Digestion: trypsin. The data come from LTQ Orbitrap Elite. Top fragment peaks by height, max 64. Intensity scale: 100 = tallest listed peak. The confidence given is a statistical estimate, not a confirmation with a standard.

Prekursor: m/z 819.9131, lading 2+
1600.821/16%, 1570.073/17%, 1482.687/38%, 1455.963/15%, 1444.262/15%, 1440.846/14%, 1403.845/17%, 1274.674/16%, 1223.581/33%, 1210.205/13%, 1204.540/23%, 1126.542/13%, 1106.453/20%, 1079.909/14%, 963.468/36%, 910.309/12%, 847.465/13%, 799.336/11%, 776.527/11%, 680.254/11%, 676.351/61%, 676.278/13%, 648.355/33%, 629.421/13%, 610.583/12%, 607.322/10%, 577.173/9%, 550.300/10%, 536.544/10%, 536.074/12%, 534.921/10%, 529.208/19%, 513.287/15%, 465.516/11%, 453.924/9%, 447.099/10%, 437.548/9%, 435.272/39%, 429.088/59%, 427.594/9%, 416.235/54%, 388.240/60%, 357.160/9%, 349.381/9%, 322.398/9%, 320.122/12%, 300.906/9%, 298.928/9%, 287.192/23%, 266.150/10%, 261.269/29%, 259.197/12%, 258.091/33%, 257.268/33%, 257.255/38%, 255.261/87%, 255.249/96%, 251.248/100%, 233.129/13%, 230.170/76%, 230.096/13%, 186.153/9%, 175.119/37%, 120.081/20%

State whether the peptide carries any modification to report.
Affirmative: a TMT 6/10/11-plex tag on the N-terminus and carbamidomethylation on C6.

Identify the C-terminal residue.
Arginine (R)

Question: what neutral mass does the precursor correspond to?
Taking the proton mass 1.00728 off the m/z and then multiplying by 2 gives 1637.812 Da.

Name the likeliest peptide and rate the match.
1) (+229.16)-GEPYPC(+57.02)VGDFIR (prob. 99%)

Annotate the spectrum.
* 120.081 = imm(F)
* 175.119 = y1
* 230.170 = whole tag
* 259.197 = a1
* 287.192 = b1
* 320.122 = int GDF
* 357.160 = int PC(+57.02)V
* 388.240 = a2
* 416.235 = b2
* 435.272 = y3
* 513.287 = b3
* 529.208 = int PC(+57.02)VGD
* 550.300 = y4
* 607.322 = y5
* 648.355 = a4
* 676.278 = int PC(+57.02)VGDF
* 676.351 = b4
* 963.468 = y8
* 1126.542 = y9
* 1204.540 = b9
* 1223.581 = y10